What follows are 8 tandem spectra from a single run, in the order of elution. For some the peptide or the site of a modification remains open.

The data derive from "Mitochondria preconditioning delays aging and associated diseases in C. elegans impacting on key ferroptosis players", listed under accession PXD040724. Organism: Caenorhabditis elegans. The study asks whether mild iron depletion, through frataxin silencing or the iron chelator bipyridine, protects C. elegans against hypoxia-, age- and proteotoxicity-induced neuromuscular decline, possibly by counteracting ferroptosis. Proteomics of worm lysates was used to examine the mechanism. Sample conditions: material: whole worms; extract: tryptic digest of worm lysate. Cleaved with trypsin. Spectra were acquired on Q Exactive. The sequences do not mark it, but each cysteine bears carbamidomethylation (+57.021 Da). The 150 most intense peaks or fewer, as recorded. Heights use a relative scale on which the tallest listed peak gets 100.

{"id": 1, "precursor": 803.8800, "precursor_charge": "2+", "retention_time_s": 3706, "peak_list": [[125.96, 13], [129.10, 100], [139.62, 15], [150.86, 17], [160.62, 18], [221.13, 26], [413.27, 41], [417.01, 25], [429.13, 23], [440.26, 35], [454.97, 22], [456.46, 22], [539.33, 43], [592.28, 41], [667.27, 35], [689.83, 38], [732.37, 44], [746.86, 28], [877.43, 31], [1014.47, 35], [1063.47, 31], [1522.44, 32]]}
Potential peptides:
#1 KAYNDWCEVPAPR with an M+1 precursor (0.90)
PTMs: only the fixed ones
Monoisotopic mass: 1604.7406 Da
Explained intensity: 22%
Protein match: Putative aldehyde dehydrogenase family 7 member A1 homolog (alh-9, P46562)
Protein positions: 87-99
Taxon: Caenorhabditis elegans
Identified fragments:
| m/z | ion |
|---|---|
| 539.33 | y5 |
| 592.28 | b5 |
| 1014.47 | y8 |
| 440.26 | y4 |

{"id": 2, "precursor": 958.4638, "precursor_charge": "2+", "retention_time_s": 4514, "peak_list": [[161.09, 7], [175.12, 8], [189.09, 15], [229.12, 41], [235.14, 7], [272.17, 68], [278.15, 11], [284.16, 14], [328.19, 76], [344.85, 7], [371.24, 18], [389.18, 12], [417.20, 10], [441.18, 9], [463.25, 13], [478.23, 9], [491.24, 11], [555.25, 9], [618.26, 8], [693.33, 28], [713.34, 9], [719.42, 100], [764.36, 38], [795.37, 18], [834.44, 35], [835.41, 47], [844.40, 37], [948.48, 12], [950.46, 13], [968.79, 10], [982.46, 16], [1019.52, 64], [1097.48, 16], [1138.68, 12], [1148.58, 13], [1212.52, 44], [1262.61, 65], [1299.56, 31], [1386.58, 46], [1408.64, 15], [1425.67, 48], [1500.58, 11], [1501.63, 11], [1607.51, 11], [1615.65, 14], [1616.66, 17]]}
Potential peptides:
#1 IDVYYNEANN[Deamidated]GKYVPR (0.99)
PTMs: deamidation on N10
Monoisotopic mass: 1914.9112 Da
Explained intensity: 61%
Identified fragments:
| m/z | ion |
|---|---|
| 719.42 | y6 |
| 328.19 | b3 |
| 272.17 | y2 |
| 1262.61 | y11 |
| 1019.52 | y9 |
| 1425.67 | y12 |
| 835.41 | y14-H2O++ |
| 229.12 | b2 |
| 844.40 | y14++ |
| 834.44 | y7 |
| 371.24 | y3 |
| 1408.64 | y12-NH3 |
| 463.25 | a4 |
| 1148.58 | y10 |
| 948.48 | y8 |
| 491.24 | b4 |
| 713.34 | y12++ |
| 441.18 | int. YYN |
| 175.12 | y1 |

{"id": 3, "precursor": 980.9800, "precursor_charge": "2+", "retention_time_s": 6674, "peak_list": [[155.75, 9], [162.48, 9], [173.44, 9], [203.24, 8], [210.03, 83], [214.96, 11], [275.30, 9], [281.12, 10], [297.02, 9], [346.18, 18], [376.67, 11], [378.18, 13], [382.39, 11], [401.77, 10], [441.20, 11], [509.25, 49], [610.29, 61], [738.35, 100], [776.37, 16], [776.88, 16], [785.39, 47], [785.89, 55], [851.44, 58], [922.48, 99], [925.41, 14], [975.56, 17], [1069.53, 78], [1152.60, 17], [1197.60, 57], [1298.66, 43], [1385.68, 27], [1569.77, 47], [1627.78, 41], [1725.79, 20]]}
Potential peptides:
#1 FSVGPSSTQFALQTYNGR with an M+1 precursor (0.99)
PTMs: none
Monoisotopic mass: 1958.9486 Da
Explained intensity: 69%
Protein match: VWFA domain-containing protein (CELE_R193.2, Q9N5F6)
Protein positions: 1526-1543
Taxon: Caenorhabditis elegans
Identified fragments:
| m/z | ion |
|---|---|
| 738.35 | y6 |
| 922.48 | y8 |
| 1069.53 | y9 |
| 610.29 | y5 |
| 851.44 | y7 |
| 1197.60 | y10 |
| 785.89 | y14++ 13C |
| 509.25 | y4 |
| 1569.77 | y14 |
| 785.39 | y14++ |
| 1298.66 | y11 |
| 1385.68 | y12 |
| 346.18 | y3 |
| 776.88 | y14-NH3++ |

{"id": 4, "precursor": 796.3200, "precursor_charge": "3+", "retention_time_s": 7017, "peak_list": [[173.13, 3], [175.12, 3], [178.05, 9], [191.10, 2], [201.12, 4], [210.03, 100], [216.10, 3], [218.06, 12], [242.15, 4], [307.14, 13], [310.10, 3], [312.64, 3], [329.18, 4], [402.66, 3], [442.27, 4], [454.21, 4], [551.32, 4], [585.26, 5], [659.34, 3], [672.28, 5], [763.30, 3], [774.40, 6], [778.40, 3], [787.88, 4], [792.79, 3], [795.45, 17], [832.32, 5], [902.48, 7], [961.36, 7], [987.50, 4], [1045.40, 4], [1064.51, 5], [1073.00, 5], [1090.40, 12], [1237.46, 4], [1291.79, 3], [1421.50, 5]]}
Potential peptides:
#1 GCLGNANNFNSFEECSMFCK with an M+1 precursor (0.75)
#2 something else (0.25)
Identified fragments:
| m/z | ion |
|---|---|
| 307.14 | y2 |
| 218.06 | b2 |
| 1090.40 | y8 |
| 961.36 | y7 |
| 832.32 | y6 |
| 672.28 | y5 |
| 585.26 | y4 |
| 1421.50 | y11-NH3 |
| 454.21 | y3 |
| 1237.46 | y9 |
| 1045.40 | b10-NH3 |

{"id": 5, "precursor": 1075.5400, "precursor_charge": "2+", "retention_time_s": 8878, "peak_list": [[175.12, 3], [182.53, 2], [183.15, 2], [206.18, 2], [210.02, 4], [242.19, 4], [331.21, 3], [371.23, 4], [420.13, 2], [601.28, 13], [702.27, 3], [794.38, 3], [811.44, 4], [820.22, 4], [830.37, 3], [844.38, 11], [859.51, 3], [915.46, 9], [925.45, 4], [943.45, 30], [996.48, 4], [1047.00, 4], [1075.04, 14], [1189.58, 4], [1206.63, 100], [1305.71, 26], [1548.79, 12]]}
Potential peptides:
#1 LKEDDGWVPITTMLNFNR with an M+1 precursor (0.90)
PTMs: none
Monoisotopic mass: 2148.0674 Da
Explained intensity: 87%
Protein match: Lupus La protein (ssb-1, O01806)
Protein positions: 39-56
Taxon: Caenorhabditis elegans
Identified fragments:
| m/z | ion |
|---|---|
| 1206.63 | y10 |
| 943.45 | b8 |
| 1305.71 | y11 |
| 1075.04 | parent++ |
| 601.28 | b5 |
| 1548.79 | y13 |
| 844.38 | b7 |
| 915.46 | a8 |
| 996.48 | y8 |
| 925.45 | b8-H2O |
| 371.23 | b3 |
| 1189.58 | y10-NH3 |
| 242.19 | b2 |
| 794.38 | y6 |
| 175.12 | y1 |

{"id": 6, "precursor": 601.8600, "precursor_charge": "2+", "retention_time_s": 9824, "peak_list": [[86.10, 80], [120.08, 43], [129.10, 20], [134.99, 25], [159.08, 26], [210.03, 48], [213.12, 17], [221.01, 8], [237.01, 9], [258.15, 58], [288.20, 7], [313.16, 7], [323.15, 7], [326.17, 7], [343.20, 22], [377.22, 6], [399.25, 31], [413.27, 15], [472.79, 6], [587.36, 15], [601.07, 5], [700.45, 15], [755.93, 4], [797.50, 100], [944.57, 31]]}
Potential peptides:
#1 TGVFPLIWLR with an M+1 precursor (0.99)
PTMs: none
Monoisotopic mass: 1200.7019 Da
Explained intensity: 67%
Protein match: Probable gamma-butyrobetaine dioxygenase (gbh-1, Q19000)
Protein positions: 37-46
Taxon: Caenorhabditis elegans
Identified fragments:
| m/z | ion |
|---|---|
| 797.50 | y6 |
| 86.10 | L/I immonium |
| 258.15 | b3 |
| 120.08 | F immonium |
| 944.57 | y7 |
| 399.25 | y6++ |
| 159.08 | b2 |
| 700.45 | y5 |
| 587.36 | y4 |
| 288.20 | y2 |
| 472.79 | y7++ |

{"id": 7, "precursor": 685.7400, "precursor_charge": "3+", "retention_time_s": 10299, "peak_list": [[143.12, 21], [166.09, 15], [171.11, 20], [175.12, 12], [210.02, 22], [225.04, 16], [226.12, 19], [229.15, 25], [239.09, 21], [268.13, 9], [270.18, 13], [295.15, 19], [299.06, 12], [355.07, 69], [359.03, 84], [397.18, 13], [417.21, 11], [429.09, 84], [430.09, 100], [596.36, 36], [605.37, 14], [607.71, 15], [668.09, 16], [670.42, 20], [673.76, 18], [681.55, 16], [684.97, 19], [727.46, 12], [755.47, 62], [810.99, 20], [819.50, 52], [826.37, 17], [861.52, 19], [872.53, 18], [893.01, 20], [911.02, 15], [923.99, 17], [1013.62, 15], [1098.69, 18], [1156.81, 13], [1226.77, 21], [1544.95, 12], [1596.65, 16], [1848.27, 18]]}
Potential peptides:
#1 GLVM[Oxidation]QGLLQLLEKEVVLR with an M+1 precursor (0.99)
PTMs: oxidation on M4
Monoisotopic mass: 2053.1969 Da
Explained intensity: 29%
Protein match: V-type proton ATPase subunit E (vha-8, Q95X44)
Protein positions: 118-135
Taxon: Caenorhabditis elegans
Identified fragments:
| m/z | ion |
|---|---|
| 755.47 | y13++ |
| 819.50 | y14++ |
| 143.12 | a2 |
| 1226.77 | y10 |
| 893.01 | y15++ |
| 810.99 | y14-NH3++ |
| 171.11 | b2 |
| 670.42 | y11++ |
| 1098.69 | y9 |
| 872.53 | y7 |
| 605.37 | y10-NH3++ |
| 270.18 | b3 |
| 175.12 | y1 |
| 417.21 | b4 |

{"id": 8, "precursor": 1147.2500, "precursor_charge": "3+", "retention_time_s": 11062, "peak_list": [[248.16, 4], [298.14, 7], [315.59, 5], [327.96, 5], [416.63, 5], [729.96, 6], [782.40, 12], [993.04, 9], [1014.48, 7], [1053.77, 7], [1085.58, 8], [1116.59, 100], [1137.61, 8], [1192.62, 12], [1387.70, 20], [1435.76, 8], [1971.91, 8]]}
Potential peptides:
#1 AKGGEEPLPEAIWWLLCTGDVPSEAQTAAITK with an M+1 precursor (0.60)
#2 something else (0.40)
Identified fragments:
| m/z | ion |
|---|---|
| 1116.59 | y11 |
| 1387.70 | y14 |
| 782.40 | b8 |
| 1192.62 | b12 |
| 298.14 | int. PEA |
| 248.16 | y2 |